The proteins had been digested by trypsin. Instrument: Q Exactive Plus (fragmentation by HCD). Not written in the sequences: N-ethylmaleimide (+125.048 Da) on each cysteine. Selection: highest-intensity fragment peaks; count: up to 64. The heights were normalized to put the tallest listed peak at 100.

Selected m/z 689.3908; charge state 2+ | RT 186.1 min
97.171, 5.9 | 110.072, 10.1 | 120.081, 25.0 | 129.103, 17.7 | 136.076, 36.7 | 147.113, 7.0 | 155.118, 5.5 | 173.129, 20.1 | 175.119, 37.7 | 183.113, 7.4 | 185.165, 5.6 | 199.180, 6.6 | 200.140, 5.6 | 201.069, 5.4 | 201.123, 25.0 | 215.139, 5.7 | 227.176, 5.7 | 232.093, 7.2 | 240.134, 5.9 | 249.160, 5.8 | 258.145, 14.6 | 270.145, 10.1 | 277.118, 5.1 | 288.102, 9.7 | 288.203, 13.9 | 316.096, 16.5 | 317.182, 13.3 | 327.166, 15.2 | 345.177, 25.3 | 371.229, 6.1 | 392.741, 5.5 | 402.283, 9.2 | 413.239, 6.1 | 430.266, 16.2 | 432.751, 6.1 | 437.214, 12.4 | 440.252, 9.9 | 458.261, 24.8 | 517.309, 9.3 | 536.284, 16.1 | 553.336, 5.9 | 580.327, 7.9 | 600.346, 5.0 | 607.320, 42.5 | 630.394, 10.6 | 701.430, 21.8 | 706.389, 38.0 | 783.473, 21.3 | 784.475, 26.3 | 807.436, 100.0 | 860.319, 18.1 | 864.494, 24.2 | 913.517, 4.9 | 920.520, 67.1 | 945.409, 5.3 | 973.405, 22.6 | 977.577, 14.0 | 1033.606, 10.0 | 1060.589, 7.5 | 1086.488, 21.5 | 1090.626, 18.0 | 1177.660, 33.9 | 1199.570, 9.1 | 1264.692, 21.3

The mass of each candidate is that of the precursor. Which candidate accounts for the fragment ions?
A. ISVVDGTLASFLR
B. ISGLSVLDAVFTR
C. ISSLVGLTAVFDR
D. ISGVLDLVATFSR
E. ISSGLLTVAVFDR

Option E, ISSGLLTVAVFDR. Totals of matched b and y ions: 7 for A, 8 for B, 8 for C, 5 for D and 15 for E.

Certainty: firm
Ions assigned:
m/z 120.08: immonium F
m/z 173.13: a2
m/z 175.12: y1
m/z 183.11: b2-H2O
m/z 199.18: int(LL-CO)
m/z 201.12: b2
m/z 215.14: int(LT)
m/z 227.18: int(LL)
m/z 232.09: int(SSG)
m/z 240.13: int(SGL-H2O)
m/z 258.15: int(SGL)
m/z 270.15: b3-H2O
m/z 317.18: a4
m/z 327.17: b4-H2O
m/z 345.18: b4
m/z 371.23: int(SGLL)
m/z 430.27: a5
m/z 437.21: y3
m/z 440.25: b5-H2O
m/z 458.26: b5
m/z 517.31: y9²⁺
m/z 536.28: y4
m/z 553.34: b6-H2O
m/z 580.33: y11-H2O²⁺
m/z 607.32: y5
m/z 706.39: y6
m/z 807.44: y7
m/z 920.52: y8
m/z 1033.61: y9
m/z 1090.63: y10
m/z 1177.66: y11
m/z 1264.69: y12